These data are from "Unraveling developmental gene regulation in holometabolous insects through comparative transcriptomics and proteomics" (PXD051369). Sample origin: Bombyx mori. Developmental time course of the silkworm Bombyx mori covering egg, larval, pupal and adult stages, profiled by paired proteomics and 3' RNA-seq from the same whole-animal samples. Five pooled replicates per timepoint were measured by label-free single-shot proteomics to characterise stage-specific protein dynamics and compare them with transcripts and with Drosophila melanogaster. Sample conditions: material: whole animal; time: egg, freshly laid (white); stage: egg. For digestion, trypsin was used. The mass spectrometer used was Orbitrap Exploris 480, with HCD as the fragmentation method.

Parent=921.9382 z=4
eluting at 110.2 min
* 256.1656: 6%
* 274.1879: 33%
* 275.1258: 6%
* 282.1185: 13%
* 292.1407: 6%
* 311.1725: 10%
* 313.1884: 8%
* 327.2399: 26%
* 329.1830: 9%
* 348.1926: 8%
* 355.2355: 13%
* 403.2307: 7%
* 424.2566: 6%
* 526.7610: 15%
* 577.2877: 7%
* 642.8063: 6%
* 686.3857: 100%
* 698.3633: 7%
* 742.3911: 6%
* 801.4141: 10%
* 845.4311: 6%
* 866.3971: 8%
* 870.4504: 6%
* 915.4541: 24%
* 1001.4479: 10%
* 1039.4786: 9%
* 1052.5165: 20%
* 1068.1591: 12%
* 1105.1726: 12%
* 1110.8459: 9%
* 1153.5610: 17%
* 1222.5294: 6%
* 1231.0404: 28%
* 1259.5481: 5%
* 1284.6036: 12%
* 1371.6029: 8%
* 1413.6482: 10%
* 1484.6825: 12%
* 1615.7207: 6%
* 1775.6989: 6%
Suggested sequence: VAAIQSIFISH(+57.02)PTGEMMQAMAEMTHNDPSVEVR
Confidence: 55%
Alternative assignments: VAAIQSIFISHPTGEM(+57.02)MQAMAEMTHNDPSVEVR (confidence 5%)
Neutral mass: 3683.724 Da
Peak assignments for the leading candidate: 274.1879: y2 +VR; 403.2307: y3 +E; 686.3857: y6 +PSV; 801.4141: y7 +D; 915.4541: y8 +N; 1052.5165: y9 +H; 526.7610: y9^2; 1153.5610: y10 +T; 577.2877: y10^2; 1284.6036: y11 +M; 642.8063: y11^2; 1413.6482: y12 +E; 1484.6825: y13 +A; 1615.7207: y14 +M; 1231.0404: y22^2; 1371.6029: y24^2 +SH(+57.02); 1001.4479: y26^3 +FI; 1068.1591: y28^3 +SI; 1110.8459: y29^3 +Q; 355.2355: b4; 870.4504: b16^2; 1222.5294: y22-17^2; 327.2399: a4; 256.1656: int. AAI; 282.1185: int. SH(+57.02); 292.1407: int. H(+57.02)P; 311.1725: int. IQS-18; 313.1884: int. AIQ; 329.1830: int. IQS; 348.1926: int. SIF